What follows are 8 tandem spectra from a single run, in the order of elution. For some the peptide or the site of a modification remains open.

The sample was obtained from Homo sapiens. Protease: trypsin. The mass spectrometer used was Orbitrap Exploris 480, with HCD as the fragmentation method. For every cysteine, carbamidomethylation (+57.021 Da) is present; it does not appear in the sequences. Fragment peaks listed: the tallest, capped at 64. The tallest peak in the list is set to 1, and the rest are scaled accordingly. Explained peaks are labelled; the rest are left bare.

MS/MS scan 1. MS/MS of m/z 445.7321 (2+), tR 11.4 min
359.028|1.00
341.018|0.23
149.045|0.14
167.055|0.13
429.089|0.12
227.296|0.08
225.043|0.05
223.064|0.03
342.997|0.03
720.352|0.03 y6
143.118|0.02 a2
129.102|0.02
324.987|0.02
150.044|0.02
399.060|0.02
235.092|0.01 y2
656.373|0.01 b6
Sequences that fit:
- AVDRTLSE - 60%
- something else - 40%

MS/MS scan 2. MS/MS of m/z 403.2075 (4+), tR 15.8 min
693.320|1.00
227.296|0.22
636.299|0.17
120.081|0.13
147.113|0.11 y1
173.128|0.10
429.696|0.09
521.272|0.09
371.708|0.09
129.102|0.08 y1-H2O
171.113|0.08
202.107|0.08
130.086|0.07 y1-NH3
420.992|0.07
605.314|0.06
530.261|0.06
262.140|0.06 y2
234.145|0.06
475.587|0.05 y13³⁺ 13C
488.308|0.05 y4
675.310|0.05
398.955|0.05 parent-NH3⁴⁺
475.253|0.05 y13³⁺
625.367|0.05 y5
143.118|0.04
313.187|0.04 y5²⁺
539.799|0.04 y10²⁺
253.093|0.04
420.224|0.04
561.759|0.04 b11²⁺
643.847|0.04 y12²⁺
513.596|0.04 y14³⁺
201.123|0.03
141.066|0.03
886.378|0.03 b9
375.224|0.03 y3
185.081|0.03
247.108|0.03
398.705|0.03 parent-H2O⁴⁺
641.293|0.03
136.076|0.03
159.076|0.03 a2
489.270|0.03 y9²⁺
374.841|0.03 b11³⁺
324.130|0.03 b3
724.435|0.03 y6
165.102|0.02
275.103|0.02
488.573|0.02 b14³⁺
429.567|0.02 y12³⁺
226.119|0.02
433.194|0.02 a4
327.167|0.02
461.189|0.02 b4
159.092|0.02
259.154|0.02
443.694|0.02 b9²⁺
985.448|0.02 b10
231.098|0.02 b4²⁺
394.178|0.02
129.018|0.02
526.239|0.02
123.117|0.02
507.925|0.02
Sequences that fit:
- ADHHATN[Ammonia-loss]GVVHLIDK - 70%
- something else - 30%

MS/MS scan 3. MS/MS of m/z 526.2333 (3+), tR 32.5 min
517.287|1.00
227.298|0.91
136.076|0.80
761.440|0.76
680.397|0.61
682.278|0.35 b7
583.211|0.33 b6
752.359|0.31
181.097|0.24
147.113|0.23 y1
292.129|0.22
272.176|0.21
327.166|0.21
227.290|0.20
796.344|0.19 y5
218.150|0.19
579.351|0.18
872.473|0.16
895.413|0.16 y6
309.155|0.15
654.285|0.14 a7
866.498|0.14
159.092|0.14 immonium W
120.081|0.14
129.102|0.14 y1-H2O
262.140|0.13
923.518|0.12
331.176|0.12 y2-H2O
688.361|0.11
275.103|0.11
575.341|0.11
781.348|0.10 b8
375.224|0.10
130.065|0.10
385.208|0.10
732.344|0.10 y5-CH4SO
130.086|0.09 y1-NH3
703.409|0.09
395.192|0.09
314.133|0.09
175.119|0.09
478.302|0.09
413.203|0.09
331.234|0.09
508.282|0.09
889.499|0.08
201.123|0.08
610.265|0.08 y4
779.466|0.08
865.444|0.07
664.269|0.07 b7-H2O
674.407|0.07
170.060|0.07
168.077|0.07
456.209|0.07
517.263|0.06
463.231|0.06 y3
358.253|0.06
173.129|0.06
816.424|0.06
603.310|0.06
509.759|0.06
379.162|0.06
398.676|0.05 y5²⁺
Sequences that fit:
- HGTDDGVVWM[Oxidation]NW[Oxidation]K - 75%
- something else - 25%

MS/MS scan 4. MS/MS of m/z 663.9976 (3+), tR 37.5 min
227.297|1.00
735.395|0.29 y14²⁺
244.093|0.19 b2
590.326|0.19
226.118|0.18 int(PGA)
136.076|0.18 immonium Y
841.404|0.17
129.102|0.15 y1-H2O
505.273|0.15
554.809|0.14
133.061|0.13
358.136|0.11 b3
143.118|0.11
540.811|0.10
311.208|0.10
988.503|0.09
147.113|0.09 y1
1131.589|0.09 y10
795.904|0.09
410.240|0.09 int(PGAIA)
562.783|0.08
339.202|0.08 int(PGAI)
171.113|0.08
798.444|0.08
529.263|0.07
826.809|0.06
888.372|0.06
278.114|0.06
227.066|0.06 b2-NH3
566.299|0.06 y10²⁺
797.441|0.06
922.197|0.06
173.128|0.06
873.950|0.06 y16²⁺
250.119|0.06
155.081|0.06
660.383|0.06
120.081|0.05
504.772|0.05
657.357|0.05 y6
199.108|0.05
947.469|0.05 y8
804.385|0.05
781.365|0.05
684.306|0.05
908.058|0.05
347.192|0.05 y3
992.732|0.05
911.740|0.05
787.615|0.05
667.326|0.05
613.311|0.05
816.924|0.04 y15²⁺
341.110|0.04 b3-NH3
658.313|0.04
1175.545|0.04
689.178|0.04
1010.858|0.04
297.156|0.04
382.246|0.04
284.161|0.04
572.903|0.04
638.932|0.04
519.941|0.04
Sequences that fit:
- DQNYPGAIAIH[Oxidation]HPNVAEK - 20%
- DQNYPGAIAIHH[Oxidation]PNVAEK - 20%
- something else - 60%
The peaks do not settle the modification site.

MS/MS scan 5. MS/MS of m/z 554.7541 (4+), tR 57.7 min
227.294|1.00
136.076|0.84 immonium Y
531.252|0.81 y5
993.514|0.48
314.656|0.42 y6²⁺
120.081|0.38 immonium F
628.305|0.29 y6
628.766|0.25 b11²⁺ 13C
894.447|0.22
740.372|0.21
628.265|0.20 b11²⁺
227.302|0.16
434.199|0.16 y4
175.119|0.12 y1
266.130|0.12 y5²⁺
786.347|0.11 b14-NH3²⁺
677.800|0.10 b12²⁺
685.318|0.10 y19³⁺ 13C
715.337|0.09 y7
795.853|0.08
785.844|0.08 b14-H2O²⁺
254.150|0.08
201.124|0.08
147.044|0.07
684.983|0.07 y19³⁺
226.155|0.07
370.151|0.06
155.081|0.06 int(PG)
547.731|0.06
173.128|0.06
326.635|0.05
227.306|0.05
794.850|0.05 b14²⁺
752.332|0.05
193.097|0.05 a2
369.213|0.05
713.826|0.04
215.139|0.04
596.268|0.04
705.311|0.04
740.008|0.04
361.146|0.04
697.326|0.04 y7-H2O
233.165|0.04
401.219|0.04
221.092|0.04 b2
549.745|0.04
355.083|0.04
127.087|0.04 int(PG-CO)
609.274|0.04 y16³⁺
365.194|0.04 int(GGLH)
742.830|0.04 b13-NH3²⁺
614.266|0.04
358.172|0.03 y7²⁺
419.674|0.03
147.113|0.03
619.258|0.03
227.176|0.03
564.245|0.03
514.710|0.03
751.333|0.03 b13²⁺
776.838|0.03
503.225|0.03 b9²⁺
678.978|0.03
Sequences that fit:
- YGGLHFSDQVEVFSPPGSDR + a sodium ion in place of a proton (+21.982 Da) (site open) - 90%
Protein's organism: Homo sapiens

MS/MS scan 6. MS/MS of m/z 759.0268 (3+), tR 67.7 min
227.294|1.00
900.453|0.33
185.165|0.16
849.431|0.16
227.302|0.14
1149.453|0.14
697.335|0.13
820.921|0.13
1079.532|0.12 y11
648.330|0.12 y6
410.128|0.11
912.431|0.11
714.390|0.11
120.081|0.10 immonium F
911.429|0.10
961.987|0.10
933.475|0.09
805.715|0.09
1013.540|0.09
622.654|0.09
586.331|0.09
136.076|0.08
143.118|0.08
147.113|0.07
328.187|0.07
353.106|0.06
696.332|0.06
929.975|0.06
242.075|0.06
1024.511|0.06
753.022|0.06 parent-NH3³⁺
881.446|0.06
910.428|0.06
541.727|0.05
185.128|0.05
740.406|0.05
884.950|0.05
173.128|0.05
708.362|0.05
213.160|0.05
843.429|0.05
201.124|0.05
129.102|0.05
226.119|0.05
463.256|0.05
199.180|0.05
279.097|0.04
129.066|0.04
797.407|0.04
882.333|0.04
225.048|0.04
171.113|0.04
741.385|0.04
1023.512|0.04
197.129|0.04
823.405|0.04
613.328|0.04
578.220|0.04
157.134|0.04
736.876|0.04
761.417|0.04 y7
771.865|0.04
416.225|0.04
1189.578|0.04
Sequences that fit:
- QDLTSFNM[Oxidation]ELSSSGISADLSR as its M+1 isotope - 60%
- something else - 40%

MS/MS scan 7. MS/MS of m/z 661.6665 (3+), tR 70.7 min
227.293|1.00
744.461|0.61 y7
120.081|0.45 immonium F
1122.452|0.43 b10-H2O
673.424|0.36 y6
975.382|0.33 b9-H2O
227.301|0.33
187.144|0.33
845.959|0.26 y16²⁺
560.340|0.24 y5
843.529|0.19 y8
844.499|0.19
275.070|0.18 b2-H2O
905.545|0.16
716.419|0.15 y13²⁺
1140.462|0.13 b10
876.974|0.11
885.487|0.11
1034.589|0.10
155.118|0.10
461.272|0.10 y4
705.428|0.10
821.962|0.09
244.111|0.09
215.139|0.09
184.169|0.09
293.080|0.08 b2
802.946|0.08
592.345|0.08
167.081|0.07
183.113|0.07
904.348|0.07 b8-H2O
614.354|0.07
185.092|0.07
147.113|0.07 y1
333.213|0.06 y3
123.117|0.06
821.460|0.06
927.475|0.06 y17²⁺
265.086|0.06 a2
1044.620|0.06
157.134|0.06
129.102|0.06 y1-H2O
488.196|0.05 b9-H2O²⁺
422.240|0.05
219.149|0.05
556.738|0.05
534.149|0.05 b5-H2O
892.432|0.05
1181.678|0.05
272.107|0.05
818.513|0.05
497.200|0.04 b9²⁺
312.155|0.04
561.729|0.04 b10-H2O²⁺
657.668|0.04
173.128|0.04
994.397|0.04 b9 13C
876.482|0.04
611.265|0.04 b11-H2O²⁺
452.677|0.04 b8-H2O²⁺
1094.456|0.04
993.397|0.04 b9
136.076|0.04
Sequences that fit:
- EM[Dioxidation]SGDVRDAFVAIVQSVK - 90%
Chemical formula: C84H139N23O30S
Protein's organism: Homo sapiens

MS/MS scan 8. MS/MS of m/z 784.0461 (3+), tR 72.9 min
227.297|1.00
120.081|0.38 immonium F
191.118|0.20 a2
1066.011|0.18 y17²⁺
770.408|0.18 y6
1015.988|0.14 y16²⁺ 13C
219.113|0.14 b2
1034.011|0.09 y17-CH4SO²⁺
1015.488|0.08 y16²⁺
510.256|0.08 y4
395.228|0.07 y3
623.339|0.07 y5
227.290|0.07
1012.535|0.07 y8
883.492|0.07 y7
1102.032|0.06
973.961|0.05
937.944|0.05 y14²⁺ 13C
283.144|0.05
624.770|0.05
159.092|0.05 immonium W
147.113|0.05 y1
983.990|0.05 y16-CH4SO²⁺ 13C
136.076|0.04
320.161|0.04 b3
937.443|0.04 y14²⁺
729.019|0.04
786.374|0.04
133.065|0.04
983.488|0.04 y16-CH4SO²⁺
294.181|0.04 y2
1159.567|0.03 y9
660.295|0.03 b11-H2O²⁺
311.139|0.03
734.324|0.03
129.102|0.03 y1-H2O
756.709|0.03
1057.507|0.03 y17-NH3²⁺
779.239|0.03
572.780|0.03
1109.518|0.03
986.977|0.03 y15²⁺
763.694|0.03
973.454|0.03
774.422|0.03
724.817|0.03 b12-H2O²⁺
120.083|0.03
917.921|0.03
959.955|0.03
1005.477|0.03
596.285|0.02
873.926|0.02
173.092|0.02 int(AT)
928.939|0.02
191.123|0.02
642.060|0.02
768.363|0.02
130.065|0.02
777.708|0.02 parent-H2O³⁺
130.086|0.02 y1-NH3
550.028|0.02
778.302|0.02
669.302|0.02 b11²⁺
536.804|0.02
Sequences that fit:
- FATGVERQDWM[Oxidation]ELFIDTFK as its M+1 isotope - 98%
Chemical formula: C108H157N25O32S
Protein's organism: Homo sapiens